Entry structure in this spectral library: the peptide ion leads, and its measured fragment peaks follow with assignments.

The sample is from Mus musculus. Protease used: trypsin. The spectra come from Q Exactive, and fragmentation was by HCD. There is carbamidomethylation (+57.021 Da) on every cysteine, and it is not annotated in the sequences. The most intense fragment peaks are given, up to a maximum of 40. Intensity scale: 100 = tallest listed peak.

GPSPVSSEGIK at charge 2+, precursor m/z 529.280
84.045[18] = E-18 immonium
84.081[24] = K-17 immonium
86.097[38] = L/I immonium
102.055[44] = E immonium
110.071[23]
127.087[75] = a2
129.102[23] = y1-18
147.113[27] = y1
155.081[97] = b2
169.134[28] = internal PV-28
175.119[20]
183.112[50]
185.092[11] = internal PS
197.092[25]
197.128[14] = internal PV
201.123[64]
211.108[21]
221.642[20]
229.118[20]
241.081[29]
242.113[52] = b3
259.093[30]
266.150[13]
340.151[12]
408.726[84] = y8^2
427.214[21]
442.278[100]
443.226[20]
443.290[21]
443.737[23]
451.896[11]
452.237[12]
571.320[20]
620.325[46] = y6
660.386[19]
700.362[24]
719.389[15] = y7
816.444[64] = y8
829.402[33]
903.477[22] = y9
Confidence: confident, 99%

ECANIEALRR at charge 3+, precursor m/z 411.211
86.097[54] = L/I immonium
91.784[6]
100.112[13]
102.055[18] = a1
104.053[11]
110.072[10]
112.087[7] = R-17 immonium
120.081[15]
129.066[60]
129.102[14]
130.087[7]
136.076[13]
147.076[6]
147.113[11]
159.092[6]
175.090[7]
175.119[24] = y1
181.061[6]
185.165[8]
186.087[11] = internal AN
200.139[8]
224.103[5]
227.048[5]
244.075[23]
258.174[13] = y4^2
272.069[26] = b2-18
322.695[10] = y5^2
379.239[20] = y6^2
384.230[7]
427.744[9] = y7-17^2
436.258[42] = y7^2
441.742[13]
463.264[15] = y8-17^2
471.777[100] = y8^2
492.281[7]
551.791[15] = y9^2
557.277[7]
609.300[6]
627.355[7] = y5-17
692.356[7]
Confidence: confident, 99%